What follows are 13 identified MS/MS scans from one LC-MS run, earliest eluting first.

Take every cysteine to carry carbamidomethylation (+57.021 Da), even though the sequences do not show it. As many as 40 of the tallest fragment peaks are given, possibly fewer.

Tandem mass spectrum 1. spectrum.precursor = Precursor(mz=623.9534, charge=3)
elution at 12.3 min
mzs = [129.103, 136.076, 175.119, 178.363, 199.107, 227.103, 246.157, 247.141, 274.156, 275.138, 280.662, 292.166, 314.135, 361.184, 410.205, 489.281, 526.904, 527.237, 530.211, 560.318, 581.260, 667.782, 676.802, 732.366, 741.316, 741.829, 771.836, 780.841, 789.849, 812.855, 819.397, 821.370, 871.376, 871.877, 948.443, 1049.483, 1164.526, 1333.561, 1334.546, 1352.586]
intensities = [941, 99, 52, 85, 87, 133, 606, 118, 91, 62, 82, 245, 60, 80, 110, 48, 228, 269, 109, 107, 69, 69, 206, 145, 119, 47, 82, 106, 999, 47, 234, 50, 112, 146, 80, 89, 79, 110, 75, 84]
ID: KYPESTDTESGDAKDAR 99%
Peak identities:
mz,ion
175.119,y(1)+
246.157,y(2)+
361.184,y(3)+
489.281,y(4)+
560.318,y(5)+
280.662,y(5)++
732.366,y(7)+
819.397,y(8)+
410.205,y(8)++
948.443,y(9)+
1049.483,y(10)+
1164.526,y(11)+
1352.586,y(13)+
676.802,y(13)++
741.316,y(14)++
789.849,y(15)++
526.904,y(15)+++
871.376,y(16)++
581.260,y(16)+++
292.166,b(2)+
821.370,b(7)+
812.855,b(15)++
780.841,y(15)-H2O++
274.156,b(2)-H2O+
275.138,b(2)-NH3+
199.107,internal PE-CO
227.103,internal PE
314.135,internal PES
530.211,internal PESTD
136.076,Imm-Y
527.237,y(15)+++ isotope
871.877,y(16)++ isotope

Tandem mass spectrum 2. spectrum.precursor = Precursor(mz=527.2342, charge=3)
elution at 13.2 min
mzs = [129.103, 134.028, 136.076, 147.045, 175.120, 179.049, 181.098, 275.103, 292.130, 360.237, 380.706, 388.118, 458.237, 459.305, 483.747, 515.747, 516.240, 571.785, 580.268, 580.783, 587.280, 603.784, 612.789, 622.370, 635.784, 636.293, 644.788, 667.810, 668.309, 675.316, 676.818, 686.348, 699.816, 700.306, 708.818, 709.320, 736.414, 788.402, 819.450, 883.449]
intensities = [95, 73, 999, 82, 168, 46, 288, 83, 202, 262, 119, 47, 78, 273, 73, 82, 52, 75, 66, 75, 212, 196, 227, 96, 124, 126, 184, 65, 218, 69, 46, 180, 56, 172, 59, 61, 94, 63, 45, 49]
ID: YQEEM[+15.9949]M[+15.9949]NYVGKR 99%
Peak identities:
mz,ion
175.120,y(1)+
360.237,y(3)+
459.305,y(4)+
622.370,y(5)+
736.414,y(6)+
883.449,y(7)+
515.747,y(8)++
580.268,y(9)++
644.788,y(10)++
708.818,y(11)++
292.130,b(2)+
819.450,y(7)-CH4SO+
483.747,y(8)-CH4SO++
612.789,y(10)-CH4SO++
635.784,y(10)-H2O++
676.818,y(11)-CH4SO++
699.816,y(11)-H2O++
700.306,y(11)-NH3++
275.103,b(2)-NH3+
136.076,Imm-Y
709.320,y(11)++ isotope

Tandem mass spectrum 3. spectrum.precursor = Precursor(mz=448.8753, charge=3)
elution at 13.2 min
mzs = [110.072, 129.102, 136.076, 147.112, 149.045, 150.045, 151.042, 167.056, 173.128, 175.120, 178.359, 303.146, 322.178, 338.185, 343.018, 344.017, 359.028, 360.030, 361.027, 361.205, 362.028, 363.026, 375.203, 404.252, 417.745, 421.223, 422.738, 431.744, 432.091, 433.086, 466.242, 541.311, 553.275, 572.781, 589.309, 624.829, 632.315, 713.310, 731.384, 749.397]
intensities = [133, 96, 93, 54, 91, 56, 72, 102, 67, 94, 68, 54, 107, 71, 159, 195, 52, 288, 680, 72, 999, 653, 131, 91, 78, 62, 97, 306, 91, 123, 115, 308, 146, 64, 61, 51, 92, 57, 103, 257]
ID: YRTPNCSQYR 90%
Peak identities:
mz,ion
175.120,y(1)+
338.185,y(2)+
466.242,y(3)+
553.275,y(4)+
713.310,y(5)+
421.223,b(3)+
632.315,b(5)+
303.146,b(2)-NH3+
136.076,Imm-Y

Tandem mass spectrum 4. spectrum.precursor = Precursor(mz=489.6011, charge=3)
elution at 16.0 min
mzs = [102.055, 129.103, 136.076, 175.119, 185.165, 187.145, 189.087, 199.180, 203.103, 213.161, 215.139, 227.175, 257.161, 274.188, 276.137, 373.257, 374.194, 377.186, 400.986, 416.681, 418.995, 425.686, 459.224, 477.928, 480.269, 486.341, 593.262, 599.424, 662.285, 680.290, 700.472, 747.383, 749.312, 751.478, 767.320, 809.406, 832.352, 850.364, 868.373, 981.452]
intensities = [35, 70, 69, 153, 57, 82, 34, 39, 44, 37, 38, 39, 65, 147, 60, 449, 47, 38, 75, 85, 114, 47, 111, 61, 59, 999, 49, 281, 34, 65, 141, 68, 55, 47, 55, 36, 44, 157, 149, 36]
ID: M[+15.9949]KTSESSTILVVR 98%
Peak identities:
mz,ion
175.119,y(1)+
274.188,y(2)+
373.257,y(3)+
486.341,y(4)+
599.424,y(5)+
700.472,y(6)+
276.137,b(2)+
377.186,b(3)+
593.262,b(5)+
680.290,b(6)+
767.320,b(7)+
868.373,b(8)+
981.452,b(9)+
257.161,y(2)-NH3+
662.285,b(6)-H2O+
749.312,b(7)-H2O+
850.364,b(8)-H2O+
425.686,b(8)-H2O++
185.165,internal LV-CO
187.145,internal TI-CO
189.087,internal TS
199.180,internal IL-CO
213.161,internal LV
215.139,internal TI
227.175,internal IL
102.055,Imm-E

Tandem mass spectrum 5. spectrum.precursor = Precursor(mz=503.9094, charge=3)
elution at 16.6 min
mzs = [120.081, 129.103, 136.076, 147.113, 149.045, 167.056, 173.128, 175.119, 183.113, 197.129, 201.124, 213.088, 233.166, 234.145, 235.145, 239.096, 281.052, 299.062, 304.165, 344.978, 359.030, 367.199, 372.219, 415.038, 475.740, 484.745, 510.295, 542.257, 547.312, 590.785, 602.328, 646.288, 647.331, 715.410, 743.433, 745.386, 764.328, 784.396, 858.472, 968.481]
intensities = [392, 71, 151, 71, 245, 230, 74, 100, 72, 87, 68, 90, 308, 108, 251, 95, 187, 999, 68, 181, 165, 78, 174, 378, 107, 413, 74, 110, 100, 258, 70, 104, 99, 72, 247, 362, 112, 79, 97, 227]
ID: LSEPDPSHTLEER 99%
Peak identities:
mz,ion
175.119,y(1)+
304.165,y(2)+
647.331,y(5)+
784.396,y(6)+
968.481,y(8)+
484.745,y(8)++
542.257,y(9)++
590.785,y(10)++
201.124,b(2)+
475.740,y(8)-H2O++
183.113,b(2)-H2O+
173.128,a(2)+

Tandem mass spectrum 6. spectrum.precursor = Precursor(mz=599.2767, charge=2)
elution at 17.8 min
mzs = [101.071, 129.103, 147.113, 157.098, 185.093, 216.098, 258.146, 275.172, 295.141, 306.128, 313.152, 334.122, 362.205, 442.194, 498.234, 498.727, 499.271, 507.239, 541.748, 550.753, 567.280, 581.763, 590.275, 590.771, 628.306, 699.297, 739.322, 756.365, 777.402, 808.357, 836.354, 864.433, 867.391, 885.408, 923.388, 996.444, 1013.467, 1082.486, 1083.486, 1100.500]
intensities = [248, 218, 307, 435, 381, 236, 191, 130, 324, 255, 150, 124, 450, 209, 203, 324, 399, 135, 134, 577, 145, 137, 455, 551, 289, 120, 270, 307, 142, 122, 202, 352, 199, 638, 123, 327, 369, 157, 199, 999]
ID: M[+15.9949]WSTATDLEK 90%
Peak identities:
mz,ion
147.113,y(1)+
777.402,y(7)+
864.433,y(8)+
334.122,b(2)+
129.103,y(1)-H2O+
258.146,y(2)-H2O+
306.128,a(2)+
567.280,parent-CH4SO++
590.275,parent-H2O++
590.771,parent-NH3++

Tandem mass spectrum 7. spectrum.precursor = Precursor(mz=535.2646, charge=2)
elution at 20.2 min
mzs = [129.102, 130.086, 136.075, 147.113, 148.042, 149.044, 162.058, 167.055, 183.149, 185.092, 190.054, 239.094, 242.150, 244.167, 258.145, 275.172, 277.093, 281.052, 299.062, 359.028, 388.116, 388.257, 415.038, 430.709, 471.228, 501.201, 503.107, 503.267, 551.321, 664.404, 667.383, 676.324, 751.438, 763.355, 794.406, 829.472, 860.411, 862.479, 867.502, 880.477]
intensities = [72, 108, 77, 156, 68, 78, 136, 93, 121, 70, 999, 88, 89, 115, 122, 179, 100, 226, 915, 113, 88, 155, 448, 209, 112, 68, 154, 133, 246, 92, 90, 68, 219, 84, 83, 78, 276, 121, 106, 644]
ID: [+42.0106]-M[+15.9949]ESIYLQK 99%
Peak identities:
mz,ion
147.113,y(1)+
275.172,y(2)+
388.257,y(3)+
551.321,y(4)+
664.404,y(5)+
751.438,y(6)+
880.477,y(7)+
190.054,b(1)+
129.102,y(1)-H2O+
130.086,y(1)-NH3+
258.145,y(2)-NH3+
388.116,b(3)-H2O+
501.201,b(4)-H2O+
162.058,a(1)+
503.267,parent-CH4SO++
242.150,internal LQ
136.075,Imm-Y

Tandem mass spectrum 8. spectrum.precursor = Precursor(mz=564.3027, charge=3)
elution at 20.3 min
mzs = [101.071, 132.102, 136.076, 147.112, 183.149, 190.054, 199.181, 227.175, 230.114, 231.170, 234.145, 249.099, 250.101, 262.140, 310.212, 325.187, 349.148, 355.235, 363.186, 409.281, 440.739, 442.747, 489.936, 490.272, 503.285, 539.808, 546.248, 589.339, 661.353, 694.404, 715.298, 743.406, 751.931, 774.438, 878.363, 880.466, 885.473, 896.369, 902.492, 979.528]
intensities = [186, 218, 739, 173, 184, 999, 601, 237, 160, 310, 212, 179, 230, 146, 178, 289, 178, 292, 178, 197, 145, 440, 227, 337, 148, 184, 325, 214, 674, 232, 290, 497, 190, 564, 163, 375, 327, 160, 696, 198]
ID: [+42.0106]-M[+15.9949]NPIVVVHGGGAGPISK 99%
Peak identities:
mz,ion
147.112,y(1)+
234.145,y(2)+
743.406,y(9)+
880.466,y(10)+
440.739,y(10)++
979.528,y(11)+
490.272,y(11)++
539.808,y(12)++
589.339,y(13)++
694.404,y(15)++
190.054,b(1)+
310.212,internal PIV
325.187,internal NPI
409.281,internal PIVV

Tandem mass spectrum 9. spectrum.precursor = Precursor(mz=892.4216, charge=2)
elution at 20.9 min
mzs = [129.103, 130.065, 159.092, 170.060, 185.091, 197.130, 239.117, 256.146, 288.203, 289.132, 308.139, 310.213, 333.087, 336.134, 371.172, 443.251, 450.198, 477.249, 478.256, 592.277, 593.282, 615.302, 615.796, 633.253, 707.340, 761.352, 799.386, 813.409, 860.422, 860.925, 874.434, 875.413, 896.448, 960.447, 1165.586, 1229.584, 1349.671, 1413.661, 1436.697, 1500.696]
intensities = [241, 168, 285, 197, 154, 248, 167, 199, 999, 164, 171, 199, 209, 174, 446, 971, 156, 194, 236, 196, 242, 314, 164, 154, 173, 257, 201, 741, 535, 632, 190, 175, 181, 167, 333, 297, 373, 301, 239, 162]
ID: WPSPSPTAM[+15.9949]PSPEDLR 90%
Peak identities:
mz,ion
288.203,y(2)+
813.409,y(7)+
960.447,y(8)+
1229.584,y(11)+
615.302,y(11)++
1413.661,y(13)+
707.340,y(13)++
1500.696,y(14)+
799.386,y(15)++
371.172,b(3)+
896.448,y(8)-CH4SO+
1165.586,y(11)-CH4SO+
1349.671,y(13)-CH4SO+
1436.697,y(14)-CH4SO+
256.146,a(2)+
860.422,parent-CH4SO++
159.092,Imm-W
860.925,parent-CH4SO++ isotope

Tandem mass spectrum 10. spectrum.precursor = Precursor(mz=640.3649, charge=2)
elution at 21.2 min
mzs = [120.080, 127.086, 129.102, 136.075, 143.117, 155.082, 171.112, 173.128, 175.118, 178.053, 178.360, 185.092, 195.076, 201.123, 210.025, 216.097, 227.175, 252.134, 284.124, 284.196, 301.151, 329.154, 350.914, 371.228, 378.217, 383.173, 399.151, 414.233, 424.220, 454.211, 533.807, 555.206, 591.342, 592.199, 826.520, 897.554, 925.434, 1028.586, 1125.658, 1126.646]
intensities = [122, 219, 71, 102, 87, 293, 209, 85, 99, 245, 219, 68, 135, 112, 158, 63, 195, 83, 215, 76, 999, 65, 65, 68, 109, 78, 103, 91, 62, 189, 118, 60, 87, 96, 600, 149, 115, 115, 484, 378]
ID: GPPMAPIIISQR 90%
Peak identities:
mz,ion
175.118,y(1)+
826.520,y(7)+
897.554,y(8)+
1028.586,y(9)+
1125.658,y(10)+
155.082,b(2)+
252.134,b(3)+
383.173,b(4)+
454.211,b(5)+
127.086,a(2)+

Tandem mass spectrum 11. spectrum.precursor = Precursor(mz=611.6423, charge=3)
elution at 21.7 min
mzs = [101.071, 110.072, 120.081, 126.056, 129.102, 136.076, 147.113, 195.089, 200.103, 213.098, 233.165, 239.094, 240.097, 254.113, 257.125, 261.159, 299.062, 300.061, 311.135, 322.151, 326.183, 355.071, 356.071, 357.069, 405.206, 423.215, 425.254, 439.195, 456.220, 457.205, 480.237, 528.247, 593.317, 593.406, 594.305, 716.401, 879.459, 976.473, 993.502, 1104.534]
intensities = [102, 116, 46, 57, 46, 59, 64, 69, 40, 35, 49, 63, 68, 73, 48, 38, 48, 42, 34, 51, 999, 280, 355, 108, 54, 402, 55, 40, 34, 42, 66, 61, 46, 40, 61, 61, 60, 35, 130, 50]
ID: [+42.0106]-TQQGAALQNYNNELVK 90%
Peak identities:
mz,ion
147.113,y(1)+
716.401,y(6)+
879.459,y(7)+
993.502,y(8)+
457.205,b(4)+
528.247,b(5)+
129.102,y(1)-H2O+
976.473,y(8)-NH3+
1104.534,y(9)-NH3+
254.113,b(2)-H2O+
439.195,b(4)-H2O+
101.071,Imm-Q
136.076,Imm-Y

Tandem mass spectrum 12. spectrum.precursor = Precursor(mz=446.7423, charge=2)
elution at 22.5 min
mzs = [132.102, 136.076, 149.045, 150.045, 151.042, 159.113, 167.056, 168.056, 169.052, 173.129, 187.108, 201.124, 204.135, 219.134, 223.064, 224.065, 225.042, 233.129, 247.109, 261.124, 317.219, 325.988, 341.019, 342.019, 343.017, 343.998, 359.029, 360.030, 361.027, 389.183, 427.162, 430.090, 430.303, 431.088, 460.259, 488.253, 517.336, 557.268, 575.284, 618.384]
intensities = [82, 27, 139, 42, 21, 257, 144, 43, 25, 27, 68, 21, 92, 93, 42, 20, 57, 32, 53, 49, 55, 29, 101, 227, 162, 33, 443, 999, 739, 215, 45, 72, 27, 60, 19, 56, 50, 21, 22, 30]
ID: [-17.0265]-QYTSLLGK 90%
Peak identities:
mz,ion
204.135,y(2)+
317.219,y(3)+
430.303,y(4)+
517.336,y(5)+
618.384,y(6)+
187.108,y(2)-NH3+
247.109,a(2)+
136.076,Imm-Y

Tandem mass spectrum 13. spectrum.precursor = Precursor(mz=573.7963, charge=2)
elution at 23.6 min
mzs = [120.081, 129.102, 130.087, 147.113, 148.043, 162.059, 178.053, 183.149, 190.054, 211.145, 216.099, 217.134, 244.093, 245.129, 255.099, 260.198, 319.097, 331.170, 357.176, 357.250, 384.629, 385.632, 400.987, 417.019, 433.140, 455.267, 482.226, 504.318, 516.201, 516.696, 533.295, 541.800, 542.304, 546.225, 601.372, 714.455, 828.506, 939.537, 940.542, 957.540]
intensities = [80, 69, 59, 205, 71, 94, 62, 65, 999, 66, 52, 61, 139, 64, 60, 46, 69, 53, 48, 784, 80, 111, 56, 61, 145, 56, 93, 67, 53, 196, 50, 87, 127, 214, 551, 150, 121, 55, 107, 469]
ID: [+42.0106]-M[+15.9949]ENLPFPLK 99%
Peak identities:
mz,ion
147.113,y(1)+
260.198,y(2)+
357.250,y(3)+
504.318,y(4)+
601.372,y(5)+
714.455,y(6)+
828.506,y(7)+
957.540,y(8)+
190.054,b(1)+
319.097,b(2)+
433.140,b(3)+
546.225,b(4)+
129.102,y(1)-H2O+
130.087,y(1)-NH3+
939.537,y(8)-H2O+
255.099,b(2)-CH4SO+
482.226,b(4)-CH4SO+
162.059,a(1)+
541.800,parent-CH4SO++
183.149,internal LP-CO
211.145,internal LP
216.099,internal EN-CO
217.134,internal PF-CO
244.093,internal EN
245.129,internal PF
357.176,internal ENL
455.267,internal LPFP
120.081,Imm-F

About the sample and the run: Organism(s): Homo sapiens. Sample conditions: material: sperm; extract: acid-extracted protamines, gel bands of protamine 1 and 2. Enzymatic digestion was performed using trypsin. These spectra were measured on Orbitrap Fusion Lumos.